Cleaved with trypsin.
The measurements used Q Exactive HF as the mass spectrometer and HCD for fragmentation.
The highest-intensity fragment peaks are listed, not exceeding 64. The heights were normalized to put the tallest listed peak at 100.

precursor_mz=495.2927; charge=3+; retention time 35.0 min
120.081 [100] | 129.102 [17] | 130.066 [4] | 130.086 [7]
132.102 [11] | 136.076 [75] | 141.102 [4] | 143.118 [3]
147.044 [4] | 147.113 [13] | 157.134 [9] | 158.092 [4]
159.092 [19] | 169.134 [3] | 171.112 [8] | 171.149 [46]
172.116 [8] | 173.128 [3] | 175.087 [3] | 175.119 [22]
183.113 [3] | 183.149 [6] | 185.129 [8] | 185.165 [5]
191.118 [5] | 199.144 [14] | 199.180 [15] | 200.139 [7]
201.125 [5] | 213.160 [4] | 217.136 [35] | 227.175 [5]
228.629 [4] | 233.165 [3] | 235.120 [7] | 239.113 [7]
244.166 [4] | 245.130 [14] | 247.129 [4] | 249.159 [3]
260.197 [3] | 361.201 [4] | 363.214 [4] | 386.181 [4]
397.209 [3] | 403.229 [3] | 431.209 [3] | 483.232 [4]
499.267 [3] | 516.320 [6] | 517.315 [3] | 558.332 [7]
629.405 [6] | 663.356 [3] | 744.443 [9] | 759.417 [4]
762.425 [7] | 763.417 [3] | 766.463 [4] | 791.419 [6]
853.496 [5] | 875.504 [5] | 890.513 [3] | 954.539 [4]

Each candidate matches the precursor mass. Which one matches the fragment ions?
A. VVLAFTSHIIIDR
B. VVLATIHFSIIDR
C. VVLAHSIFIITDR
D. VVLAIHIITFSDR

A fits best. How many b and y ions does each candidate match? 8 for A, 4 for B, 2 for C and 2 for D.

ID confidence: 99%
Fragment annotation: immonium F (120.081); y(1)-NH3 (158.092); a(2) (171.149); y(1) (175.119); b(2) (199.144); y(3) (403.229); y(4) (516.320); y(5) (629.405); y(6) (766.463); y(7) (853.496); y(8) (954.539)